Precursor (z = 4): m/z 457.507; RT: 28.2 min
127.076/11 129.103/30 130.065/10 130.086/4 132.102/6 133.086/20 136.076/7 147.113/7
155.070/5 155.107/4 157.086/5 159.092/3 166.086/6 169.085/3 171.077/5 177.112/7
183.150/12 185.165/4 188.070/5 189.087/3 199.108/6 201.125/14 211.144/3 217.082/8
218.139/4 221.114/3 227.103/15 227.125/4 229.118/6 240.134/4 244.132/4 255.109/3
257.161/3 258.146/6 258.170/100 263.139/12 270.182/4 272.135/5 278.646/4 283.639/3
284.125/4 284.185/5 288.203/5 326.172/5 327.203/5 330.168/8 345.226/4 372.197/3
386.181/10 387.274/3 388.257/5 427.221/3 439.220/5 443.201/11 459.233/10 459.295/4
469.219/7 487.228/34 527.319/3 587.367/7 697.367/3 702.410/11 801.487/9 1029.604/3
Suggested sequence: DRNTPLTDIVDKALQK (confident, 99%)
Intensity explained: 33% | Bond coverage: 10 of 15 | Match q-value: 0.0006 | Precursor neutral mass: 1825.999 Da
Ions assigned: y1-H2O (129.103) | y1-NH3 (130.086) | y1 (147.113) | b2-NH3 (255.109) | y2-H2O (257.161) | y2-NH3 (258.146) | b2 (272.135) | b5-H2O 2+ (283.639) | b5-NH3 2+ (284.125) | internal LTD (330.168) | internal RNT (372.197) | b3 (386.181) | y3 (388.257) | internal PLTD (427.221) | a4 (459.233) | y4 (459.295) | b4-H2O (469.219) | b4 (487.228) | b6 (697.367) | y6 (702.410) | y7 (801.487) | y9 (1029.604)

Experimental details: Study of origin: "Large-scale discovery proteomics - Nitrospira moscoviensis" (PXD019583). The sample is from Nitrospira moscoviensis. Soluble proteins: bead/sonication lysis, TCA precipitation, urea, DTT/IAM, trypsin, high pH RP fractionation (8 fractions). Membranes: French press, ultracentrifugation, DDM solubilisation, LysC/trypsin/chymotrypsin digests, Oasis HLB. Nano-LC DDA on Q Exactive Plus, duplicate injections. Conditions of this sample: strain: M-1; genome: NZ_CP011801.1; material: cells; medium: NOB mineral salts medium with nitrite; setting: membrane bioreactor, steady state; extract: membrane protein fraction (DDM solubilised). Protease: chymotrypsin.